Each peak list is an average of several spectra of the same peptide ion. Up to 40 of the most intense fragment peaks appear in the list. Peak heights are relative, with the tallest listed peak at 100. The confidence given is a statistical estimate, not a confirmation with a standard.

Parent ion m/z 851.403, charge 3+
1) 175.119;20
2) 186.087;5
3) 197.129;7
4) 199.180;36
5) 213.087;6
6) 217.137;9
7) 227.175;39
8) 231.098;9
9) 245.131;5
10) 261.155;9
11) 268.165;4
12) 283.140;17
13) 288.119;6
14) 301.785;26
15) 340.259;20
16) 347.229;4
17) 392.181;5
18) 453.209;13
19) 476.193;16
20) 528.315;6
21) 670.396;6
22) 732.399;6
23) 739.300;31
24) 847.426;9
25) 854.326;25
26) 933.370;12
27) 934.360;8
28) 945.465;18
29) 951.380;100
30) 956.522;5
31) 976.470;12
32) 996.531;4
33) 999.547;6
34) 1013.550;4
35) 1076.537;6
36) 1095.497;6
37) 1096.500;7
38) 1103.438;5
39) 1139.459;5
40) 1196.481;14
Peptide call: IILMQAANTGLTEGSTPN[+0.9840]GNDYDR
Confidence: confident, 98%
Modifications: deamidation on N18 | Molecular formula: C106H170N30O41S | Calculated mass: 2551.1860 Da | Protein match: Quinone-dependent D-lactate dehydrogenase (dld, P06149) | Residues: 71-94 | Species: Escherichia coli | Order taken from the database: M4-A6, A7-T9, L11-E13, S15-T16, G19-D21, Y22-D23
Peak identities: 175.119 [y1]; 453.209 [y3]; 739.300 [y6]; 854.326 [y7]; 951.380 [y8]; 476.193 [y8(2+)]; 1139.459 [y10]; 1196.481 [y11]; 227.175 [b2]; 340.259 [b3]; 670.396 [b6]; 956.522 [b9]; 1013.550 [b10]; 933.370 [y8-H2O]; 934.360 [y8-NH3]; 199.180 [a2]; 186.087 [internal AN]; 213.087 [internal PN[+0.9840]]; 217.137 [internal LM-CO]; 231.098 [internal TE]; 245.131 [internal LM]; 288.119 [internal TEG]

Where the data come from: The sample under study is from Escherichia coli. Method used for fragmentation: HCD.